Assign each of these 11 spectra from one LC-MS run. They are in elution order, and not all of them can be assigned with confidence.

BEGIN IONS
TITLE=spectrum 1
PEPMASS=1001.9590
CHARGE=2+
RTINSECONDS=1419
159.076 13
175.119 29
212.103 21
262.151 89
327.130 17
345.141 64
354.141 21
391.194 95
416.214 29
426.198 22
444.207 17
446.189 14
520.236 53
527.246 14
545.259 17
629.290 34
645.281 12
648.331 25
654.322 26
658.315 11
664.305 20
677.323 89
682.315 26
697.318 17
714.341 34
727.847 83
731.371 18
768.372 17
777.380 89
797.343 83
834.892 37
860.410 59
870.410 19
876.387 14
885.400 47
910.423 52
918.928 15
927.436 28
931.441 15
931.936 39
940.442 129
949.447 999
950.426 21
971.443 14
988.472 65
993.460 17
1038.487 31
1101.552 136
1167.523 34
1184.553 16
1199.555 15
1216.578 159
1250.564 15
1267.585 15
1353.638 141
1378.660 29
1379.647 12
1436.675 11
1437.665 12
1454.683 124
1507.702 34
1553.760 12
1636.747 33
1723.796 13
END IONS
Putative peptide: GTADVTHDLQEM[Carbamidomethyl]KEESR [65%] or GTADVTHDLQEMK[Carbamidomethyl]EESR [5%] or another sequence or form [30%]
The site of the modification is ambiguous.
Explained peaks under the best match:
391.194	y3
262.151	y2
797.343	b8
345.141	b4
520.236	y4
910.423	b9
1167.523	b11
1038.487	b10
416.214	a5
175.119	y1
654.322	a7
682.315	b7
648.331	y5
426.198	b5-18
354.141	int THD
212.103	b3-18
664.305	b7-18
327.130	b4-18
444.207	b5
545.259	b6
527.246	b6-18
159.076	b2

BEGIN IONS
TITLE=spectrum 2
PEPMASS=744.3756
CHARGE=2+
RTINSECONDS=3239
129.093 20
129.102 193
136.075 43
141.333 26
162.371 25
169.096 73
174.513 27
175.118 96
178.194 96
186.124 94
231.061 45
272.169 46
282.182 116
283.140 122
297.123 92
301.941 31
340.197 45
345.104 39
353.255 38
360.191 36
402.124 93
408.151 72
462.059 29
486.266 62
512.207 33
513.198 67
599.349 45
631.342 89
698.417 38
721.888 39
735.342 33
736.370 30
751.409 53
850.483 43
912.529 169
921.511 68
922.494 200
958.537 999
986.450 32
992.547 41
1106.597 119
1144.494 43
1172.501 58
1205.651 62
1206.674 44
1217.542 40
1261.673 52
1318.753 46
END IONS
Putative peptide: DDNGKPYVLPS[Formyl]VR [85%] or another sequence or form [15%]
Explained peaks:
958.537	y8
175.118	y1
402.124	b4
513.198	b5-17
486.266	y4
231.061	b2
599.349	y5
136.075	imm(Y)
345.104	b3
698.417	y6
360.191	int PYV
512.207	b5-18

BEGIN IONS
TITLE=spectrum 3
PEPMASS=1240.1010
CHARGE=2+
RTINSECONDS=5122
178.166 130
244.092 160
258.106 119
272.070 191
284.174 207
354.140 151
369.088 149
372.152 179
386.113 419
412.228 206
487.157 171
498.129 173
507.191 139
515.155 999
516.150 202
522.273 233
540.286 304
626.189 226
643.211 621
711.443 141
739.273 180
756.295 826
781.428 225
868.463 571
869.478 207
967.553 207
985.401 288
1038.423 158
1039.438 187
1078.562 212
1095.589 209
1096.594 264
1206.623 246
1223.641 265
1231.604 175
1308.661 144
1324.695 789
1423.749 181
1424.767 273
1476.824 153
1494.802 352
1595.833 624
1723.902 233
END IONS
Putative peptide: C[Carbamidomethyl]Q[Ammonia-loss]NEQLQTAVTQQVSQIQQHK [55%] or C[Carbamidomethyl]QN[Ammonia-loss]EQLQTAVTQQVSQIQQHK [20%] or another sequence or form [25%]
The site of the modification is ambiguous.
Explained peaks under the best match:
515.155	b4
756.295	b6
1324.695	y11
1595.833	y14
643.211	b5
868.463	y7
386.113	b3
1494.802	y13
540.286	y4
985.401	b8
1223.641	y10
1096.594	y9+i
1206.623	y10-17
522.273	y4-18
1723.902	y15
626.189	b5-17
781.428	y6
1078.562	y9-17
1095.589	y9
284.174	y2
412.228	y3
272.070	b2
1423.749	y12
739.273	b6-17
372.152	int NEQ
1231.604	p-17^2
498.129	b4-17
487.157	a4
244.092	int NE
1038.423	b9-18
354.140	int NEQ-18
369.088	b3-17
258.106	int EQ

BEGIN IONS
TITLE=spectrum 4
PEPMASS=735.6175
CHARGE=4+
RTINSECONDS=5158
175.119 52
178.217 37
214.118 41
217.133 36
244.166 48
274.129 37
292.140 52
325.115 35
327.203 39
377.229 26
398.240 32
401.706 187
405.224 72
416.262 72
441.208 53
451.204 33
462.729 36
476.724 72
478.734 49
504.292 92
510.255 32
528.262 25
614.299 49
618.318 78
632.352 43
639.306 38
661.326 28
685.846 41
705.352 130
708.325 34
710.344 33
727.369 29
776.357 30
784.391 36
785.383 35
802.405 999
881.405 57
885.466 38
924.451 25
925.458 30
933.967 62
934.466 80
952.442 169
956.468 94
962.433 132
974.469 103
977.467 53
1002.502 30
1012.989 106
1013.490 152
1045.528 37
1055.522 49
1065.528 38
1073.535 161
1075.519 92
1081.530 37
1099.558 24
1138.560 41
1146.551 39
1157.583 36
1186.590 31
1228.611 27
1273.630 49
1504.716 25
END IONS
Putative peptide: GPHLVQSD[Dehydrated]GTVPFWAHAGNAIPSSDQIR [50%] or GPHLVQSDGT[Dehydrated]VPFWAHAGNAIPSSDQIR [20%] or GPHLVQS[Dehydrated]DGTVPFWAHAGNAIPSSDQIR [15%]
The site of the modification is ambiguous.
Explained peaks under the best match:
802.405	y7
401.706	y7^2
1073.535	b11
1013.490	b20^2+i
705.352	y6
1012.989	b20^2
974.469	b10
504.292	b5
934.466	y17^2+i
618.318	y5
405.224	b4
416.262	y3
933.967	y17^2
977.467	b19^2
175.119	y1
292.140	b3
478.734	b10-18^2
1055.522	b11-18
632.352	b6
639.306	int PFWAH
274.129	b3-18
1157.583	y11
784.391	y7-18
785.383	y7-17
710.344	int PFWAHA
925.458	y17-17^2
377.229	a4
528.262	b11-18^2

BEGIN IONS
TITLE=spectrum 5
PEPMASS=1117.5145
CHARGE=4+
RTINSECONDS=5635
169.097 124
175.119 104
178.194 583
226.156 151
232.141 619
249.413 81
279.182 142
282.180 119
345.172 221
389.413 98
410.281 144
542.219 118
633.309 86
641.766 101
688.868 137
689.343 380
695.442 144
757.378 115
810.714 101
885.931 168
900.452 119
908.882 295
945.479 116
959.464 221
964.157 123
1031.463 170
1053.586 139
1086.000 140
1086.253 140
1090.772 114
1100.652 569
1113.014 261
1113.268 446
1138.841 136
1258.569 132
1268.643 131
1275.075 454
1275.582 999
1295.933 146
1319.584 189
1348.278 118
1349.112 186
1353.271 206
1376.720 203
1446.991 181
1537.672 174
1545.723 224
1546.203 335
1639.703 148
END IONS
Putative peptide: KPALTAIEGTAHGEPC[Carbamidomethyl]HFPFLFLDKEYDEC[Carbamidomethyl]TSDGREDGR isolated at M+1 [90%]
Explained peaks:
1275.582	y21^2+i
232.141	y2
1275.075	y21^2
1113.268	p-17^4+i
689.343	y6
908.882	y15^2
1113.014	p-17^4
345.172	y6^2
959.464	b18^2
1376.720	b14
885.931	b17^2
226.156	b2
695.442	b7
410.281	b4
279.182	b3-18
1053.586	b11
688.868	b14^2
282.180	int PAL
542.219	int PC[Carbamidomethyl]HF
175.119	y1

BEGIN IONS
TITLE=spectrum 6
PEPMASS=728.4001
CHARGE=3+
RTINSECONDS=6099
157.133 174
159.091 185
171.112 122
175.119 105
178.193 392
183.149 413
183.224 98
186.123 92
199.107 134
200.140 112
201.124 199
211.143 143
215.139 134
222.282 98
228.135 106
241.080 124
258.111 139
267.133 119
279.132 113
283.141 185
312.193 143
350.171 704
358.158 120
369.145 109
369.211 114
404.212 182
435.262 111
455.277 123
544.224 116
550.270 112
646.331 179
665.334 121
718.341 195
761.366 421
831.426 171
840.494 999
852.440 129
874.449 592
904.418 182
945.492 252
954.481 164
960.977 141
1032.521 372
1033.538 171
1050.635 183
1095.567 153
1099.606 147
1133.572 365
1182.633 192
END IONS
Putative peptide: KILNNSGLPITSAIDLEDAAK [90%]
Explained peaks:
840.494	b8
874.449	y8
761.366	y7
1032.521	y10
1133.572	y11
945.492	y9
201.124	y2-17
1050.635	b10
404.212	y4
646.331	y6
312.193	int PIT
267.133	y5^2
200.140	y2-18

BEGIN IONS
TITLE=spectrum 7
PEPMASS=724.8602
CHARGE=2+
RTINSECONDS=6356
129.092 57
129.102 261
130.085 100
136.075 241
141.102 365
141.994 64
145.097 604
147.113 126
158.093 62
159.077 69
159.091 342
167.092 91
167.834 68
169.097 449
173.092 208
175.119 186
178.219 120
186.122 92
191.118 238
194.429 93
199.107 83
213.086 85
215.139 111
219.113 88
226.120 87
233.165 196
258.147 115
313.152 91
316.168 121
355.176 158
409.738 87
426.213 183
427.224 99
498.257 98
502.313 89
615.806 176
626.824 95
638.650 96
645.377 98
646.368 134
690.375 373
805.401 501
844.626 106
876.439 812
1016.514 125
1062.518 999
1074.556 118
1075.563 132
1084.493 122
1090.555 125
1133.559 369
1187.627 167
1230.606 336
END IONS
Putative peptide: AFPAWADTSVLS[Formyl]R [40%] or AFPAWADTS[Formyl]VLSR [35%] or AFPAWADT[Formyl]SVLSR [15%]
The site of the modification is ambiguous.
Explained peaks under the best match:
1062.518	y9
876.439	y8
805.401	y7
169.097	int PA
690.375	y6
1133.559	y10
141.102	int PA-28
159.091	imm(W)
1230.606	y11
191.118	a2
175.119	y1
426.213	int PAWA
615.806	y11^2
355.176	int PAW
316.168	b3
219.113	b2
158.093	y1-17

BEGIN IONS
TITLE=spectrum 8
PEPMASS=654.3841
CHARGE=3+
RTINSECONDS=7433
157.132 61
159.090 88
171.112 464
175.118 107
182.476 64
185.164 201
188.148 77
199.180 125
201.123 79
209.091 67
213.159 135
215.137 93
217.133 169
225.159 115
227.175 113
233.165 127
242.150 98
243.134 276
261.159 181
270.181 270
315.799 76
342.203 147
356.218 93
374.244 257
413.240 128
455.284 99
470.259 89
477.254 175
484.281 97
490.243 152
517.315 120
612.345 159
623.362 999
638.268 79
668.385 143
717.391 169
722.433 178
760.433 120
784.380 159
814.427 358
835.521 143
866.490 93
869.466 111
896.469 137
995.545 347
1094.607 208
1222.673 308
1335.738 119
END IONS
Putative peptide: VAVLEILGAVC[Carbamidomethyl]LVPGGHKK isolated at M+1 [99%]
Explained peaks:
623.362	y6
171.112	b2
995.545	y9
1222.673	y12
270.181	b3
1094.607	y10
722.433	y7
477.254	int PGGHK
342.203	int VLE
668.385	y13^2
835.521	y8
413.240	int AVLE
1335.738	y13
455.284	int VLEI
242.150	int LGA
356.218	int LEI

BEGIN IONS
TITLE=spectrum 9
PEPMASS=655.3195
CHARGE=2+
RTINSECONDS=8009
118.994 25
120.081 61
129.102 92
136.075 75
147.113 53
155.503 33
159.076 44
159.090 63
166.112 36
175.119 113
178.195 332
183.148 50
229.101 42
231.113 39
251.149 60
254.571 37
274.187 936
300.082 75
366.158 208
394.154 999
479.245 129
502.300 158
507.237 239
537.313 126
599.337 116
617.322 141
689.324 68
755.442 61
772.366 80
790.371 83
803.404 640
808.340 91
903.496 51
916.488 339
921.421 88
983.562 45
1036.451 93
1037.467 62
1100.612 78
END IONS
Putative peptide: C[Pyro-carbamidomethyl]LHIWDLDVR [70%] or another sequence or form [30%]
Explained peaks:
394.154	b3
274.187	y2
803.404	y6
916.488	y7
507.237	b4
366.158	a3
502.300	y4
617.322	y5
479.245	a4
175.119	y1
1036.451	b8
808.340	b6
921.421	b7
159.090	imm(W)
251.149	int LH
229.101	a2

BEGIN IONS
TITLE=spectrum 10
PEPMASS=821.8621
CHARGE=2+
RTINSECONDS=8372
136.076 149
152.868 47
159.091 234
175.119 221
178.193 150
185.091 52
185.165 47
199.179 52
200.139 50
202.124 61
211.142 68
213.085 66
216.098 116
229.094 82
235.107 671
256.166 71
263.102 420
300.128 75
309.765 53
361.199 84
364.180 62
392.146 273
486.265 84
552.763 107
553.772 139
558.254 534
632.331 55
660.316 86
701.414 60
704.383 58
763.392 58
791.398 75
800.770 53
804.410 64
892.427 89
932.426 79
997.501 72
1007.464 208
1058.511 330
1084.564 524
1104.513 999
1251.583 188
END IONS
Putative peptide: DFEFPS[Formyl]EMTGIWR [90%]
Explained peaks:
1104.513	y9
235.107	a2
263.102	b2
392.146	b3
159.091	imm(W)
175.119	y1
1007.464	y8
1251.583	y10
552.763	y9^2
892.427	y7
361.199	y2
763.392	y6

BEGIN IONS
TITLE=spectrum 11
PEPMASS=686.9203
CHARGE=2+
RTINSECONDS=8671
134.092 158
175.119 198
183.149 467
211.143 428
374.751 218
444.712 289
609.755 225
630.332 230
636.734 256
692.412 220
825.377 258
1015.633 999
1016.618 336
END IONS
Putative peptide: PIFPIIGSLFLR [90%]
Explained peaks:
1015.633	y9
183.149	a2
211.143	b2
692.412	y6
175.119	y1

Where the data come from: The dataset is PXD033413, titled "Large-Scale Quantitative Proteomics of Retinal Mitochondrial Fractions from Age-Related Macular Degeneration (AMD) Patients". The sample comes from Homo sapiens. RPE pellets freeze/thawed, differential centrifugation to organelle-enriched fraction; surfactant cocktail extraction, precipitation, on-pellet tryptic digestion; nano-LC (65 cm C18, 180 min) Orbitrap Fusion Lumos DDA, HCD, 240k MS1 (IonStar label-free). Sample conditions: material: retinal pigment epithelium, organelle-enriched fraction; clinical group: no AMD (Minnesota Grading System stage 1). The proteins had been digested by trypsin. The measurements were made on Orbitrap Fusion Lumos.